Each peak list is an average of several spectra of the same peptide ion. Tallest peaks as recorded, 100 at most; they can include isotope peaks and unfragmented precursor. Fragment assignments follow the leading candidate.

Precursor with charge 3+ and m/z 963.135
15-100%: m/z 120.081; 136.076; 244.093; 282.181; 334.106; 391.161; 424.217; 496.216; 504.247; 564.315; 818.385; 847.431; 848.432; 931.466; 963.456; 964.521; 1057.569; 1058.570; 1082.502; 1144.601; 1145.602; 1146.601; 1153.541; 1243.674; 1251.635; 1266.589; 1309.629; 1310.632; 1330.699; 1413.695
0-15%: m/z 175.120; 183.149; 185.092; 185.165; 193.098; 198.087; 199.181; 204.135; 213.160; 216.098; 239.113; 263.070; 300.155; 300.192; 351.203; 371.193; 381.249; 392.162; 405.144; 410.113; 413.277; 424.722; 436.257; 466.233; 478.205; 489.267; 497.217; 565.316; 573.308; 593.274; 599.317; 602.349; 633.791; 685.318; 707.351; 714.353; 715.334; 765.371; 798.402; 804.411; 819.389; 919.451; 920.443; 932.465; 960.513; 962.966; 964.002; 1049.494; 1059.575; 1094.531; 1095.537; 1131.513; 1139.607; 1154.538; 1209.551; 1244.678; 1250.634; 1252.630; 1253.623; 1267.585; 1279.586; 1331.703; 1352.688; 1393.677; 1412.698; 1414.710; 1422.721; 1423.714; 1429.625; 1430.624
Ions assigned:
120.08 → Imm-F
136.08 → Imm-Y
175.12 → y1
185.09 → int SP
198.09 → int QS-H2O
216.10 → int QS
239.11 → b2
282.18 → int LPA
371.19 → int SVSP
424.22 → y7^2
424.72 → y7^2+i
436.26 → int PPQI
466.23 → b8^2
478.21 → b4-H2O
496.22 → b4
497.22 → b4+i
564.32 → y4
565.32 → y4+i
593.27 → b5
599.32 → int PPQIY
633.79 → b11^2
714.35 → int PPQIYD
715.33 → b12^2
818.39 → b7
819.39 → b7+i
847.43 → y7
848.43 → y7+i
931.47 → b8
932.47 → b8+i
960.51 → y8
1057.57 → y9
1058.57 → y9+i
1059.58 → y9+2i
1094.53 → b9
1095.54 → b9+i
1144.60 → y10
1145.60 → y10+i
1146.60 → y10+2i
1153.54 → b21-H2O^2
1209.55 → b10
1243.67 → y11
1244.68 → y11+i
1251.64 → y22-H2O^2
1266.59 → b11
1267.59 → b11+i
1330.70 → y12
1331.70 → y12+i
1429.63 → b12
1430.62 → b12+i
Suggested sequence: HTEQPPQIYDGYQSVSPLPADFLER, probability 0.99
Mods: none; Monoisotopic mass: 2886.3824 Da; Share of listed intensity explained: 60%; Source protein: Probable ketoamine kinase YniA (yniA, P77739); Taxon: Escherichia coli; Order taken from the database: H1-T2, E3-Q4, P6-Q7, P19-D21, F22-E24

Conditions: Sample origin: Escherichia coli. These are HCD spectra.